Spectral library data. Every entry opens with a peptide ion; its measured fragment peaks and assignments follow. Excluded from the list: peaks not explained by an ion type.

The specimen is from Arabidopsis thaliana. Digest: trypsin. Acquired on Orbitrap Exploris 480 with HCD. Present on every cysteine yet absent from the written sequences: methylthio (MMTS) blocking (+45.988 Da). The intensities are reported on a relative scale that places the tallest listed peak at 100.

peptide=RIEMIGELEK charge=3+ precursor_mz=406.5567
129.103 18 y1-H2O
130.087 9 y1-NH3
143.119 3 int IG-CO
147.113 25 y1
159.077 8 int GE-CO
171.113 2 int IG
187.072 16 int GE
215.140 7 int IE-CO
242.198 3 a2
243.134 9 int IE
258.145 18 y2-H2O
270.194 11 b2
276.156 16 y2
300.156 15 int IGE
371.241 11 a3
381.224 3 b3-H2O
382.209 3 b3-NH3
389.240 17 y3
399.236 100 b3
429.199 6 int GELE
500.274 3 y4-H2O
502.282 33 a4
512.266 2 b4-H2O
518.284 5 y4
530.277 91 b4
557.296 2 y5-H2O
575.305 76 y5
615.367 7 a5
643.360 3 b5
688.389 13 y6
700.383 2 b6
Confidence in the match: very strong, 99%

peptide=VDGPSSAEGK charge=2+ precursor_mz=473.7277
127.087 16 int GP-CO
129.103 13 y1-H2O
130.087 3 y1-NH3
147.113 6 y1
155.082 11 int GP
157.097 3 int PS-CO
159.077 2 int SA
185.093 4 int PS
186.124 3 y2-H2O
187.108 44 a2
197.093 3 b2-H2O
204.135 26 y2
215.103 43 b2
224.103 5 int GPS-H2O
242.114 5 int GPS
254.115 2 b3-H2O
272.125 8 b3
280.639 3 y6-H2O^2
315.168 8 y3-H2O
333.177 16 y3
338.170 28 y7^2
357.143 2 int DGPS
357.675 3 y8-H2O^2
366.680 10 y8^2
404.215 16 y4
491.247 25 y5
529.227 5 int PSSAEG
560.268 5 y6-H2O
578.279 36 y6
657.320 2 y7-H2O
675.332 28 y7
714.343 8 y8-H2O
732.354 100 y8
829.370 36 y9-H2O
847.381 82 y9
Confidence in the match: very strong, 99%

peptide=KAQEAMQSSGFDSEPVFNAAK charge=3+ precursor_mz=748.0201
120.081 100 imm. F
129.103 30 y1-H2O
130.087 6 y1-NH3
147.113 16 y1
169.134 22 int PV-CO
175.072 6 int SS
177.103 18 int GF-CO
197.129 14 int PV
199.072 9 int SE-H2O
203.067 8 int DS
205.098 9 int GF
217.083 10 int SE
218.150 10 y2
258.109 6 int QE
260.107 9 int MQ
263.104 12 int FD
289.188 9 y3
320.125 11 int GFD
328.198 9 b3
329.146 7 int AQE
333.156 9 int FNA
344.199 8 int PVF
373.714 53 y7^2
403.231 22 y4
407.157 13 int SGFD
428.704 8 b8-H2O^2
457.242 10 b4
500.730 8 b10-H2O^2
528.279 31 b5
533.272 6 y5-NH3
550.300 55 y5
600.316 9 int PVFNAA
649.368 16 y6
659.320 40 b6
729.397 8 y7-NH3
769.370 8 b7-H2O
770.354 9 b7-NH3
787.378 34 b7
856.395 7 b8-H2O
857.453 6 y8-H2O
874.411 15 b8
943.435 6 b9-H2O
961.444 13 b9
962.501 36 y9
1000.455 9 b10-H2O
1001.441 6 b10-NH3
1018.466 37 b10
1059.511 7 y10-H2O
1077.523 36 y10
1165.534 11 b11
1224.593 8 y11
1280.565 10 b12
1496.638 8 b14
Confidence in the match: very strong, 99%